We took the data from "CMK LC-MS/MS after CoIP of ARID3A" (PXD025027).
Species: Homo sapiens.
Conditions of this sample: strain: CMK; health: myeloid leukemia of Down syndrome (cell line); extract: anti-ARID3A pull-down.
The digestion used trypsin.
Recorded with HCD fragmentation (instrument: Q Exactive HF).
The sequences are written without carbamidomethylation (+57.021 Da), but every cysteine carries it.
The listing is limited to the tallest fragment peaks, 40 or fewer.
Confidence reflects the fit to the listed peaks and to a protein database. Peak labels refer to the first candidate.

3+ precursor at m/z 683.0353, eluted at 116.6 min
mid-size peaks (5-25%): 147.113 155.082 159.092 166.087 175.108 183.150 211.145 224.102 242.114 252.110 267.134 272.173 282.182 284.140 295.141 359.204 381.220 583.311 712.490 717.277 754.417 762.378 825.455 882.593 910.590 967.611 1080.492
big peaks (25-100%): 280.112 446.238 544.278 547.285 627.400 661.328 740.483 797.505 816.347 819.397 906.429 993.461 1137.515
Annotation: y2 at 272.17; y3 at 359.20; y4 at 446.24; y5 at 547.29; y6 at 661.33; y7 at 762.38; y8 at 819.40; y9 at 906.43; y10 at 993.46; y11 at 1080.49; y12 at 1137.52; b5 at 627.40; b6 at 740.48; b7 at 797.51; b8 at 910.59; b9 at 967.61; a6 at 712.49; a8 at 882.59; internal-PI-CO at 183.15; internal-PI at 211.15
Rank 1: IRFPILGLGSSSGTNTSSPR (prob. 0.99)
Modified residues: none | Monoisotopic mass: 2046.0858 Da | Mass error: -0.8 ppm | Bonds covered: 14 of 19 | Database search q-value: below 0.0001 | From protein: AT-rich interactive domain-containing protein 3B (ARID3B, Q8IVW6) | Residues: 360-379 | Species: Homo sapiens